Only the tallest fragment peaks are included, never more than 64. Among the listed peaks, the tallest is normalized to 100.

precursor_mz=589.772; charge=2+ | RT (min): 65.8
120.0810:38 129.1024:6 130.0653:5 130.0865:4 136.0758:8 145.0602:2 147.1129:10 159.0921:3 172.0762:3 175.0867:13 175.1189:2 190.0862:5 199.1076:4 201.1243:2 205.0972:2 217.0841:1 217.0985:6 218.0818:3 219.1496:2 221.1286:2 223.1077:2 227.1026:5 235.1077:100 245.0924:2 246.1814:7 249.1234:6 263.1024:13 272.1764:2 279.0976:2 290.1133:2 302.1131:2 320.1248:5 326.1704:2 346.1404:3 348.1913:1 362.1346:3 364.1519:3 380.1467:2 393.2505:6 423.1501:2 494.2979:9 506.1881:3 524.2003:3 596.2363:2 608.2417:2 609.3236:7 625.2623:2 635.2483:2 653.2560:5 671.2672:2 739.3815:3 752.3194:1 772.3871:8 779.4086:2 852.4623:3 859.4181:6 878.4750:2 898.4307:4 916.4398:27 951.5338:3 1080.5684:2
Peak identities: 147.1129 -> y1, 246.1814 -> y2, 393.2505 -> y3, 494.2979 -> y4, 609.3236 -> y5, 772.3871 -> y6, 859.4181 -> y7, 916.4398 -> y8, 263.1024 -> b2, 320.1248 -> b3, 129.1024 -> y1-H2O, 130.0865 -> y1-NH3, 898.4307 -> y8-H2O, 245.0924 -> b2-H2O, 302.1131 -> b3-H2O, 235.1077 -> a2, 145.0602 -> GS internal, 205.0972 -> FG internal, 217.0841 -> DT internal, 221.1286 -> TF-CO internal, 249.1234 -> TF internal, 279.0976 -> YD internal, 346.1404 -> DTF-H2O internal, 348.1913 -> TFV internal, 362.1346 -> YDT-H2O internal, 364.1519 -> DTF internal, 380.1467 -> YDT internal, 423.1501 -> GSYD internal, 120.0810 -> imm F, 136.0758 -> imm Y
Top candidate: DFGSYDTFVK
Conf.: confident, 99%
Modifications: none; Elemental formula: C55H75N11O18; Calculated monoisotopic mass: 1177.5292 Da; Share of listed intensity explained: 75%; Bonds covered: 8 of 9

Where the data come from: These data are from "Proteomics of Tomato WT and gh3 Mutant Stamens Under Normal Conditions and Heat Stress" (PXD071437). The sample derives from Solanum lycopersicum. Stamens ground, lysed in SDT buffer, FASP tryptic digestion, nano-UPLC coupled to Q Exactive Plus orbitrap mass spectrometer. The sample: strain: Micro-Tom; material: stamens from 10 mm floral buds. Enzyme used for proteolysis: trypsin.